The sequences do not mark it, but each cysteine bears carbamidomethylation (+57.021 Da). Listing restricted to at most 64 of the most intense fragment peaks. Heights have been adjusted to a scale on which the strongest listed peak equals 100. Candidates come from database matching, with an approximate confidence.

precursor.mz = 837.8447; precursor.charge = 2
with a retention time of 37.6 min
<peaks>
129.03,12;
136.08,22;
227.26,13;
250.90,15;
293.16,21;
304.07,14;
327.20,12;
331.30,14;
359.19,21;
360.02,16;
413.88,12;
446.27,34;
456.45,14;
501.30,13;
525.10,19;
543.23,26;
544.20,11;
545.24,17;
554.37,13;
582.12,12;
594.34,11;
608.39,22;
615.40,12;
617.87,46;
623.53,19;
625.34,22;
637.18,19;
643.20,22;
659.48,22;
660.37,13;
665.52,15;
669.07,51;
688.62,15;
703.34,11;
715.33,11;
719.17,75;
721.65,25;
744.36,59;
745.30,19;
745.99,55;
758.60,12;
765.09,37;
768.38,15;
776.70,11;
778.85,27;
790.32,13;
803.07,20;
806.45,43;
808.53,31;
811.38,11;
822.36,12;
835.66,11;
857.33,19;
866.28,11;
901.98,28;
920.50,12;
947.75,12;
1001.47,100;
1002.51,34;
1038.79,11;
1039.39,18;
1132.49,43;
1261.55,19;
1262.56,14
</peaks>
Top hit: SYYEMPDEDVSPDK 99%
Elemental formula: C72H103N15O29S | Theoretical neutral mass: 1673.6767 Da | Precursor mass error: -1.1 ppm
Matched peaks:
<peaks>
129.03,12 = y1-H2O;
136.08,22 = immonium Y;
227.26,13 = ?;
250.90,15 = ?;
293.16,21 = ?;
304.07,14 = ?;
327.20,12 = ?;
331.30,14 = ?;
359.19,21 = y3;
360.02,16 = ?;
413.88,12 = ?;
446.27,34 = y4;
456.45,14 = ?;
501.30,13 = y9^2;
525.10,19 = ?;
543.23,26 = b4;
544.20,11 = b4 13C;
545.24,17 = y5;
554.37,13 = ?;
582.12,12 = ?;
594.34,11 = ?;
608.39,22 = ?;
615.40,12 = ?;
617.87,46 = ?;
623.53,19 = ?;
625.34,22 = ?;
637.18,19 = ?;
643.20,22 = ?;
659.48,22 = ?;
660.37,13 = y6;
665.52,15 = ?;
669.07,51 = ?;
688.62,15 = ?;
703.34,11 = ?;
715.33,11 = ?;
719.17,75 = ?;
721.65,25 = ?;
744.36,59 = ?;
745.30,19 = ?;
745.99,55 = ?;
758.60,12 = ?;
765.09,37 = ?;
768.38,15 = ?;
776.70,11 = ?;
778.85,27 = ?;
790.32,13 = ?;
803.07,20 = ?;
806.45,43 = ?;
808.53,31 = ?;
811.38,11 = ?;
822.36,12 = ?;
835.66,11 = ?;
857.33,19 = ?;
866.28,11 = ?;
901.98,28 = ?;
920.50,12 = ?;
947.75,12 = ?;
1001.47,100 = y9;
1002.51,34 = y9 13C;
1038.79,11 = ?;
1039.39,18 = ?;
1132.49,43 = y10;
1261.55,19 = y11;
1262.56,14 = y11 13C
</peaks>

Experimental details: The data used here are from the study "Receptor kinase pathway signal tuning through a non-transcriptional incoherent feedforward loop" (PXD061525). The sample under study is from Arabidopsis thaliana. Anti-GFP immunoprecipitation of MAKR5-GFP, SDS-PAGE, in-gel trypsin digestion (5 lane slices for shotgun, or MAKR5 band for phospho analysis); nano-LC C18 on an Orbitrap Fusion, DDA top speed, HCD, ion-trap MS2. Experimental condition: treatment: CLE45 peptide; material: roots; dose: 20 nM; time: 3 h treatment; extract: anti-GFP immunoprecipitate, gel lane 15-250 kDa. enzyme=trypsin. Mass spectrometer: Orbitrap Fusion. The fragment scans are low resolution (about ±0.5 m/z).